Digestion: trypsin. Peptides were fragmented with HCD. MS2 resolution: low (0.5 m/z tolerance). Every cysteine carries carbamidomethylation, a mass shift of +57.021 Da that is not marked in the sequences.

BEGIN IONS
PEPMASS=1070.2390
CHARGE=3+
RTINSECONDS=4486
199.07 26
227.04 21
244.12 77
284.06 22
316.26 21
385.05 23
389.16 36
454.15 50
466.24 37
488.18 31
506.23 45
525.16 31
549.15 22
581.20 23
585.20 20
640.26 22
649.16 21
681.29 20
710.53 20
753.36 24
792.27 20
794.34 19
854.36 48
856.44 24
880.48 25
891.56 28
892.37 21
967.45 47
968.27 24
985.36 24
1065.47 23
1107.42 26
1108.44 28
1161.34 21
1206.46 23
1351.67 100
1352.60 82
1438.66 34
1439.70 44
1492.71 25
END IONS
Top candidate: KYTLPPGVDPTQVSSSLSPEGTLTVEAPLPK
Conf.: 0.90
Lower-ranked matches: none
Mods: none
Formula: C144H234N34O48
Calculated monoisotopic mass: 3207.6915 Da
Matched intensity: 57%
Backbone bonds with an ion: 11 of 30
Precursor neutral mass: 3207.695 Da
Residues whose order the peaks leave open: K1-L4, P5-V8, D9-Q12, V13-L17, P19-T22, V25-E26, P28-L29, P30-K31
Fragment ions:
- 244.12: y2
- 454.15: y4
- 525.16: y5
- 753.36: y7
- 854.36: y8
- 967.45: y9
- 1351.67: y13
- 1438.66: y14
- 506.23: b4
- 856.44: b8
- 649.16: b12++
- 227.04: y2-NH3
- 1108.44: y11-NH3
- 488.18: b4-H2O
- 640.26: b12-H2O++
- 585.20: b5-H2O or b11++
- 968.27: y9 13C
- 1352.60: y13 13C